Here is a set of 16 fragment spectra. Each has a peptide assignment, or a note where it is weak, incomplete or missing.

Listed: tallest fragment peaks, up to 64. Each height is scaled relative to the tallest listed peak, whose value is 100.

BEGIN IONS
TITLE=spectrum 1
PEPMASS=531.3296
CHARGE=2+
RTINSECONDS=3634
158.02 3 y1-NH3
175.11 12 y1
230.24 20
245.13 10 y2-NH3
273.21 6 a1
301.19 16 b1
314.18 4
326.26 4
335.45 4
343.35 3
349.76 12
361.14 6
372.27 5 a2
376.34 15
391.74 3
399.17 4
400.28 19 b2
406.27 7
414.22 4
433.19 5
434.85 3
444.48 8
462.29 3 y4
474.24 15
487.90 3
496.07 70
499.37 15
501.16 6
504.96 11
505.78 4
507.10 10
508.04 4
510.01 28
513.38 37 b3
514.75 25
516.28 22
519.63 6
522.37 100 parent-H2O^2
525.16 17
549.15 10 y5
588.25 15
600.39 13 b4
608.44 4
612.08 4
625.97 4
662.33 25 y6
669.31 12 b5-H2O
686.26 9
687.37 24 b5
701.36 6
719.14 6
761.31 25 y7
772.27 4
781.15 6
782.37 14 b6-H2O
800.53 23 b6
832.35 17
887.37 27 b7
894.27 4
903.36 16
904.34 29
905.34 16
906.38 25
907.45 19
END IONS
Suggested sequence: (tmt)-AVLSSLSR
Reliability: confident
Next best: none
Theoretical neutral mass: 1060.6443 Da
Share of listed intensity explained: 42%
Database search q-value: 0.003
Protein match: HECT domain E3 ubiquitin protein ligase 4 (Hectd4, E9Q2E4)
Protein positions: 3783-3790

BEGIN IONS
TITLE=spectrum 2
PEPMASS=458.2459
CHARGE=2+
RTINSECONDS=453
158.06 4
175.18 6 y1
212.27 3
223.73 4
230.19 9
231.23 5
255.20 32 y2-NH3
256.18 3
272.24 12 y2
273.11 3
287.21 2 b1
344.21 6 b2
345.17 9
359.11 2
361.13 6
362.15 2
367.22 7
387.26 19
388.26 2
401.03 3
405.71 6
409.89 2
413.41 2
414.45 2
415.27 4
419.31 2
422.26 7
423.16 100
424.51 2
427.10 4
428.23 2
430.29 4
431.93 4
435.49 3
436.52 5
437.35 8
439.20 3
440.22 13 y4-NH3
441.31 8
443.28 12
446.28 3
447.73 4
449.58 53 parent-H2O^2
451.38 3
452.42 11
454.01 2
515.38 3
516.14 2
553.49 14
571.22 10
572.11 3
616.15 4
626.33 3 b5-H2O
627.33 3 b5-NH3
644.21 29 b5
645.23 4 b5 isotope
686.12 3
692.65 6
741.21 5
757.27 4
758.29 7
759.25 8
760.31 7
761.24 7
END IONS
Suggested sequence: (tmt)-GGDGQPR
Reliability: probable
Next best: none
Theoretical neutral mass: 914.4773 Da
Share of listed intensity explained: 31%
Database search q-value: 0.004
Protein match: Tudor domain-containing protein 3 (Tdrd3, Q91W18)
Protein positions: 720-726

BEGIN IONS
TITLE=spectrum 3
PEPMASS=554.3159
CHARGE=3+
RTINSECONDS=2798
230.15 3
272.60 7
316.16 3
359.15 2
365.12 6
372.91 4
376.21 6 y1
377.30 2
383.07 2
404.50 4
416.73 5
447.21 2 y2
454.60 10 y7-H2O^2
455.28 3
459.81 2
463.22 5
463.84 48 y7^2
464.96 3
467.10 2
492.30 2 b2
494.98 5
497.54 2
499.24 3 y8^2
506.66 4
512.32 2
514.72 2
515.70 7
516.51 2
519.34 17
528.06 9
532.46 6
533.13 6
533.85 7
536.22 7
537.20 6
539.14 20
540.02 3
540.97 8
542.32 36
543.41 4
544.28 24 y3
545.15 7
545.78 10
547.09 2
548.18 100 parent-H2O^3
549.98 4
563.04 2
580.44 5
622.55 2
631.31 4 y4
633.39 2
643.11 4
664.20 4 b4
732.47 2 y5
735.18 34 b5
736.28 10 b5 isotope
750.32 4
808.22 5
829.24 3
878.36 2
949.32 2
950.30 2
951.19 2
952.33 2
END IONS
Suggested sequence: (tmt)-DFATAPPTSPAK(tmt)
Reliability: confident
Next best: none
Theoretical neutral mass: 1659.9238 Da
Share of listed intensity explained: 48%
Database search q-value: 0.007
Protein match: Autophagy-related protein 2 homolog B (Atg2b, Q80XK6)
Protein positions: 1563-1574

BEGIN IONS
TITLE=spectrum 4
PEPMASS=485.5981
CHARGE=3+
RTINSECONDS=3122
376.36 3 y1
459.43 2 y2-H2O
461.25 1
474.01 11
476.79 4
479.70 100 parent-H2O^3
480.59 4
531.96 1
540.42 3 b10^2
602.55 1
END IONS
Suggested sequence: (ac)-ASHLELNNGTK(tmt)
Reliability: possible
Next best: none

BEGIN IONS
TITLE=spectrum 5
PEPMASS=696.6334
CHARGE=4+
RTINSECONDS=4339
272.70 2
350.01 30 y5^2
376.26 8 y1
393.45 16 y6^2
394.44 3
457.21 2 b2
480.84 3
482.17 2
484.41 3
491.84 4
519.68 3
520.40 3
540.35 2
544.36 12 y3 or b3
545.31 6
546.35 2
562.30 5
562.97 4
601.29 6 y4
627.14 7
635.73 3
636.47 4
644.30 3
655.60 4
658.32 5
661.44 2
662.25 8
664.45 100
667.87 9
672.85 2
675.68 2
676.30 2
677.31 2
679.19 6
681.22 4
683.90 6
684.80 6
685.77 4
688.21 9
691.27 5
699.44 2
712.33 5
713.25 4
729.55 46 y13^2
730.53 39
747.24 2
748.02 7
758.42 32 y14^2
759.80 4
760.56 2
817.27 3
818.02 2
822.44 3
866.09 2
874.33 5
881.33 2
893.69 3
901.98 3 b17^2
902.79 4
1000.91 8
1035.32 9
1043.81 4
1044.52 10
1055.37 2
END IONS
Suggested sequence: (tmt)-NLSPAPASSSQGPPPQGPVSPGPAK(tmt)
Reliability: confident
Next best: none
Theoretical neutral mass: 2782.5019 Da
Share of listed intensity explained: 30%
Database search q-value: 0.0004
Protein match: Endoplasmic reticulum junction formation protein lunapark (Lnpk, Q7TQ95)
Protein positions: 175-199

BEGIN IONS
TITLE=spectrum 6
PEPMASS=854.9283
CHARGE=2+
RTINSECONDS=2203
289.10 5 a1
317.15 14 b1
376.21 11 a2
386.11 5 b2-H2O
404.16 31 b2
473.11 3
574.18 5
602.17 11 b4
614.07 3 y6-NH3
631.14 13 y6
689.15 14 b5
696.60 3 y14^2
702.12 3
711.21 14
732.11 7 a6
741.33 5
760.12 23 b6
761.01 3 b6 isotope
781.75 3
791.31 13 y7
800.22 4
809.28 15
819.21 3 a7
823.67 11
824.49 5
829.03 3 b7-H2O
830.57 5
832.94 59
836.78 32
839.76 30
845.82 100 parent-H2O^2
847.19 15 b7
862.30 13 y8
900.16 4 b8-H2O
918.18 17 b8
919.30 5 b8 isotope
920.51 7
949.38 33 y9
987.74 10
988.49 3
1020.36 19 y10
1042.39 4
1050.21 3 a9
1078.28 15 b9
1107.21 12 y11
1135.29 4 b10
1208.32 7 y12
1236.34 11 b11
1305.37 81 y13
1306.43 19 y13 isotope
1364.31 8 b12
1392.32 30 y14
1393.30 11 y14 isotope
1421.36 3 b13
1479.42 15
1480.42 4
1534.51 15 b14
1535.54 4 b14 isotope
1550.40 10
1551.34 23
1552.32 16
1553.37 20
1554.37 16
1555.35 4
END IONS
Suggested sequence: (tmt)-SSPTSASAC(cam)GTQGLR
Reliability: confident
Next best: none
Theoretical neutral mass: 1707.8413 Da
Share of listed intensity explained: 64%
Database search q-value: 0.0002
Protein match: Neuron navigator 3 (Nav3, Q80TN7)
Protein positions: 1223-1237

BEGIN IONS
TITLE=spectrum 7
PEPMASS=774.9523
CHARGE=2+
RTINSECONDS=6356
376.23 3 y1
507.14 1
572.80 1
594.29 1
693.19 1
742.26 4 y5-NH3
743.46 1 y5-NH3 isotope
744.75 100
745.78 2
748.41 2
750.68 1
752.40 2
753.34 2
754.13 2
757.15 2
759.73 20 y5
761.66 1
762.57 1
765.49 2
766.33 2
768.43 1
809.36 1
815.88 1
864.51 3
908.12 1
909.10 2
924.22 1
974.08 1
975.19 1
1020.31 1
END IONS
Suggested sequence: (tmt)-WLC(cam)TNVLGK(tmt)
Reliability: probable
Next best: none
Theoretical neutral mass: 1547.8900 Da
Share of listed intensity explained: 16%
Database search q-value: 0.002
Protein match: Death-associated protein kinase 1 (Dapk1, Q80YE7)
Protein positions: 1039-1047

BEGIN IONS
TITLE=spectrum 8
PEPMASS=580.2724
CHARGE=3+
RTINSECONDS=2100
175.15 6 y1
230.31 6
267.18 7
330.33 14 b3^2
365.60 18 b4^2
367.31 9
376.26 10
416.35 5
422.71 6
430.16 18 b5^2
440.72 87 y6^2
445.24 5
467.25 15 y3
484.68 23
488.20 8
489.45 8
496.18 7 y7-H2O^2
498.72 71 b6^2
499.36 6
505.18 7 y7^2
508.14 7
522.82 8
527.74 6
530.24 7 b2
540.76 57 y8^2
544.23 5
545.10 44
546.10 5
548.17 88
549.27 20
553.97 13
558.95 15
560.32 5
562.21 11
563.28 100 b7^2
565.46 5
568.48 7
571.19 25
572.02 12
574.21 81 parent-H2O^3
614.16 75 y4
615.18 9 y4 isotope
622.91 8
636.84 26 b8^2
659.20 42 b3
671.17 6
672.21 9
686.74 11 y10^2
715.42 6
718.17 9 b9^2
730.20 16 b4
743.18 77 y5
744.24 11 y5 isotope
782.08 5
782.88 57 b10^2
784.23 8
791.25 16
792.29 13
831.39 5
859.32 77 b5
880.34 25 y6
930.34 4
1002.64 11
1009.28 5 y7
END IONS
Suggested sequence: (tmt)-HYEAEHEFYER
Reliability: confident
Next best: none
Theoretical neutral mass: 1737.7950 Da
Share of listed intensity explained: 67%
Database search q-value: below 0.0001
Protein match: EPM2A-interacting protein 1 (Epm2aip1, Q8VEH5)
Protein positions: 57-67

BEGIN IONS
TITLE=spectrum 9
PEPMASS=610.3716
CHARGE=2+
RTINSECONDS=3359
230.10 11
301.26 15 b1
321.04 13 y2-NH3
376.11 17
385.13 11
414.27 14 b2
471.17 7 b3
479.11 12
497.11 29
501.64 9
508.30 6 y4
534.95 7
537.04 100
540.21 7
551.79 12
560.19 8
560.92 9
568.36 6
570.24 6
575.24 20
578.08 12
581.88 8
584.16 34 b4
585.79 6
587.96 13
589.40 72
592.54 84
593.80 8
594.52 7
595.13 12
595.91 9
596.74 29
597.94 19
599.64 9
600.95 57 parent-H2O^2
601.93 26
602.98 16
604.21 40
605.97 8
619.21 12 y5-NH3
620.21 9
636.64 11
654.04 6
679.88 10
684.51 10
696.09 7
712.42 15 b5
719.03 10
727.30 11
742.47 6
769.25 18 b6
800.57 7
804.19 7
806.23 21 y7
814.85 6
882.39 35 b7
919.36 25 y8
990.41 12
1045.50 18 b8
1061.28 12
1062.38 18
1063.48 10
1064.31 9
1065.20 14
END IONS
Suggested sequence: (tmt)-ALGLQGIYR
Reliability: confident
Next best: none
Theoretical neutral mass: 1218.7287 Da
Share of listed intensity explained: 26%
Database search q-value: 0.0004
Protein match: GEM-interacting protein (Gmip, Q6PGG2)
Protein positions: 578-586

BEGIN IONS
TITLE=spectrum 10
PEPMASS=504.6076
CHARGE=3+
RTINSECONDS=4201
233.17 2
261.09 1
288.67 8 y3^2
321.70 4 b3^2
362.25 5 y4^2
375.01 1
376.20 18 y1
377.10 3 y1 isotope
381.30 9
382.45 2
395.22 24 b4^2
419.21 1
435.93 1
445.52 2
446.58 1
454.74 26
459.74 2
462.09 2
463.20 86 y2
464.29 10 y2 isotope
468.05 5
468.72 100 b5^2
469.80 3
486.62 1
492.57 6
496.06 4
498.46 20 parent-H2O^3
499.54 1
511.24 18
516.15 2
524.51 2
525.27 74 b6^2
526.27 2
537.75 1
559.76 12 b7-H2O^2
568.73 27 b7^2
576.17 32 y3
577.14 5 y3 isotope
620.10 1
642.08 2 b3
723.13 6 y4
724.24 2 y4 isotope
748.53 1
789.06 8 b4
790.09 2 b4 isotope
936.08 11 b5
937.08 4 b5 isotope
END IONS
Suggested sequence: (tmt)-HC(cam)DFFISK(tmt)
Reliability: confident
Next best: none
Theoretical neutral mass: 1510.8008 Da
Share of listed intensity explained: 83%
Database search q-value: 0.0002
Protein match: Dipeptidyl peptidase 8 (Dpp8, Q80YA7)
Protein positions: 574-581

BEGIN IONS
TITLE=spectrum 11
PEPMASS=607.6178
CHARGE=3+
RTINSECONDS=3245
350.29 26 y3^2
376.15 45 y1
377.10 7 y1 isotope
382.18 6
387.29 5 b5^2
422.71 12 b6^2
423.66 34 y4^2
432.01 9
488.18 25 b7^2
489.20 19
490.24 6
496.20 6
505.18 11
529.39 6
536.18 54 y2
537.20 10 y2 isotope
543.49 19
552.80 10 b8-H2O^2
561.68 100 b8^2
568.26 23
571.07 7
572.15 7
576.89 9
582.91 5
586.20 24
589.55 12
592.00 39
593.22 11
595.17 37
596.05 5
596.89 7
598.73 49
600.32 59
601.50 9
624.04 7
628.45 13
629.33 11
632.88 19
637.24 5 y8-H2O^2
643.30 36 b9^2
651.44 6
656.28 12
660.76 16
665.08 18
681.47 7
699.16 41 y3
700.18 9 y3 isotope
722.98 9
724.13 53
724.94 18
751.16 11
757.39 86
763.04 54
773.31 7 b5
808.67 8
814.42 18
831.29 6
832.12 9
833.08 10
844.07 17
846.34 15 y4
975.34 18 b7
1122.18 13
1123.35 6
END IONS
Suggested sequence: (tmt)-NEGQDAMM(ox)YC(cam)K(tmt)
Reliability: confident
Next best: none
Theoretical neutral mass: 1819.8309 Da
Share of listed intensity explained: 36%
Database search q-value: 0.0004
Protein match: Neuroplastin (Nptn, P97300)
Protein positions: 249-259

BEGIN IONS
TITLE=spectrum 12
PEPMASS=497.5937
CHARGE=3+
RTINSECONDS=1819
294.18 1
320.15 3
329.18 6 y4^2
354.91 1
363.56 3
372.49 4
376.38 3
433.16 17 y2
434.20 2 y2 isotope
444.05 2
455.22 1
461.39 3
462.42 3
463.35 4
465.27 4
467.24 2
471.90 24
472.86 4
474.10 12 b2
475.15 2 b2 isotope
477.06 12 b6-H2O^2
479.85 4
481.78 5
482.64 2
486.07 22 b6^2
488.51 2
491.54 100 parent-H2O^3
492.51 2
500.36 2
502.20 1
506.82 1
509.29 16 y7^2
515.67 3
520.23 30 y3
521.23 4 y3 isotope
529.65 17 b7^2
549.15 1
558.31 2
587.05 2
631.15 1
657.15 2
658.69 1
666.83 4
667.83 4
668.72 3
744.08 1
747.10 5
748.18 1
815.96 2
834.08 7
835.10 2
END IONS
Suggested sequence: (tmt)-EDLC(cam)SHSGK(tmt)
Reliability: confident
Next best: none
Theoretical neutral mass: 1489.7601 Da
Share of listed intensity explained: 66%
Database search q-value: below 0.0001
Protein match: Ras GTPase-activating protein 2 (Rasa2, P58069)
Protein positions: 125-133

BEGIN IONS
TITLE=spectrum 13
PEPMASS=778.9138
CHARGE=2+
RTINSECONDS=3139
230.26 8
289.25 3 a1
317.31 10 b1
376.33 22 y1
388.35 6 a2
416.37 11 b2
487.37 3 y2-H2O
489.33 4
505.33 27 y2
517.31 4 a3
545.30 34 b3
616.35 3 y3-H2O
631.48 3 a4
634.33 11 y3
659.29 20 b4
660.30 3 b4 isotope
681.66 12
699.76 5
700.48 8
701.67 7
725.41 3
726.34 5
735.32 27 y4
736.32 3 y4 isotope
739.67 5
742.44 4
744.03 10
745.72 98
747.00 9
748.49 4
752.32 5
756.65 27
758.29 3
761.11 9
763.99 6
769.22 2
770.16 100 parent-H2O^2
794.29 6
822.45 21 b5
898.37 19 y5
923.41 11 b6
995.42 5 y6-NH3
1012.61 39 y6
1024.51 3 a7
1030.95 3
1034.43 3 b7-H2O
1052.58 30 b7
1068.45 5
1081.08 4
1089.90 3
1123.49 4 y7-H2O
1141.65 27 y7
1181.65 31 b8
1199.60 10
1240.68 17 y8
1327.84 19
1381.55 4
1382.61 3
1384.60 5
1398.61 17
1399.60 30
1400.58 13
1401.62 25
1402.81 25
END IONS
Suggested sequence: (tmt)-SVENYTEEK(tmt)
Reliability: confident
Next best: none
Theoretical neutral mass: 1555.8135 Da
Share of listed intensity explained: 55%
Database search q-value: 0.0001
Protein match: Protein bicaudal D homolog 1 (Bicd1, Q8BR07)
Protein positions: 444-452

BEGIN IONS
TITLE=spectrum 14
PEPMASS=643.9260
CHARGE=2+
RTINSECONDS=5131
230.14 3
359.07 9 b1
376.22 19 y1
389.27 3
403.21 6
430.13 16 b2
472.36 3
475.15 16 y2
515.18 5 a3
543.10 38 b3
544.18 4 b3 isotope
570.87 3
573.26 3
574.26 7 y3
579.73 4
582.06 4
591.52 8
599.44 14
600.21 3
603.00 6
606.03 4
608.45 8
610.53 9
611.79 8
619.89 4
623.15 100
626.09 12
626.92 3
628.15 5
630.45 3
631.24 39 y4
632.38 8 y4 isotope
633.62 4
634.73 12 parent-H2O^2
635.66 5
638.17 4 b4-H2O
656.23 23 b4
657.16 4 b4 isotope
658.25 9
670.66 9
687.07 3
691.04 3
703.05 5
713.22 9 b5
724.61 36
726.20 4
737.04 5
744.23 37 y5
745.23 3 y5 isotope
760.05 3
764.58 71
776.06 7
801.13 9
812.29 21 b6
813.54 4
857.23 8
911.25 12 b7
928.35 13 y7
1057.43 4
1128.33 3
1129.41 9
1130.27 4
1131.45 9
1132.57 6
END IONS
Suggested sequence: (tmt)-EAIIGVVK(tmt)
Reliability: confident
Next best: none
Theoretical neutral mass: 1285.8375 Da
Share of listed intensity explained: 41%
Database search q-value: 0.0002
Protein match: Myocardin-related transcription factor B (Mrtfb, P59759)
Protein positions: 157-164

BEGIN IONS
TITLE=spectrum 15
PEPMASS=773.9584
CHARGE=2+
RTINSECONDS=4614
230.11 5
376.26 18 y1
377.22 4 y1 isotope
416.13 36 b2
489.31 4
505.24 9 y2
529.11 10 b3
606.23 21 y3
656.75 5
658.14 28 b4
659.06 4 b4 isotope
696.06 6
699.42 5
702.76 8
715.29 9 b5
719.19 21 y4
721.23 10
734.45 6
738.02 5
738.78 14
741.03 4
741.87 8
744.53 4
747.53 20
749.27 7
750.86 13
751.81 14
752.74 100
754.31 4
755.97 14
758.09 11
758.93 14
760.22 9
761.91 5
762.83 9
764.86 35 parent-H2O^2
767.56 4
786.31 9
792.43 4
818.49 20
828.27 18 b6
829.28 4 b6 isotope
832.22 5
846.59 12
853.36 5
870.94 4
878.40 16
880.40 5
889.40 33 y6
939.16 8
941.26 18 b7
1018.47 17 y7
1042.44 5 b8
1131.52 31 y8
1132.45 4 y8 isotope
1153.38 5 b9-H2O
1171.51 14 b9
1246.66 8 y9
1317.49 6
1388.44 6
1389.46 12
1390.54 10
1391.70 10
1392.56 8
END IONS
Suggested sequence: (tmt)-ADIEGLLTEK(tmt)
Reliability: confident
Next best: none
Theoretical neutral mass: 1545.9020 Da
Share of listed intensity explained: 44%
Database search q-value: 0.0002
Protein match: Golgin subfamily A member 4 (Golga4, Q91VW5)
Protein positions: 1326-1335

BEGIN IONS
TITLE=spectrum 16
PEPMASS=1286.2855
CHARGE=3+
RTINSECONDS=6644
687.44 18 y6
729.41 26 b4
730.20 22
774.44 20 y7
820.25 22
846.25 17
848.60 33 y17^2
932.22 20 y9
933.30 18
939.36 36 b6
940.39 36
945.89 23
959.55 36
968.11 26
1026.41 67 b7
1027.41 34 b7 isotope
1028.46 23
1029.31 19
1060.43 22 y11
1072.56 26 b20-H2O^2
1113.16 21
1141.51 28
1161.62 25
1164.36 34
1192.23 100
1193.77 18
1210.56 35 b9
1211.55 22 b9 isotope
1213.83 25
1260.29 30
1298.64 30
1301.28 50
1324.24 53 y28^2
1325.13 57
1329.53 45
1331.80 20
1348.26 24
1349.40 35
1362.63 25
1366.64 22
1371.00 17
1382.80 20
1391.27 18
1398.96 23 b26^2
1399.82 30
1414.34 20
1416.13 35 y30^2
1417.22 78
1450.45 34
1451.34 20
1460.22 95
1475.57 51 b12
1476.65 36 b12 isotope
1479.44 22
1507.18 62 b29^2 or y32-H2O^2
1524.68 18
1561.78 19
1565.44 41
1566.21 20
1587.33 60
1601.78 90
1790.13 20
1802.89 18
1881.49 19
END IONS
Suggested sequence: (tmt)-SEPWPLSPSPPAPSAASDASGPYGNFGASASPWAASR
Reliability: probable
Next best: none
Theoretical neutral mass: 3855.8332 Da
Share of listed intensity explained: 29%
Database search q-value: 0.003
Protein match: LEM domain-containing protein 2 (Lemd2, Q6DVA0)
Protein positions: 91-127

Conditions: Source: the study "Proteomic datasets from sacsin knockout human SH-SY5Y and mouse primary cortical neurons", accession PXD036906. Organism(s): Mus musculus. Digestion protease: trypsin. Fragmentation mode: CID. Expect fragment mass errors of up to 0.5 m/z.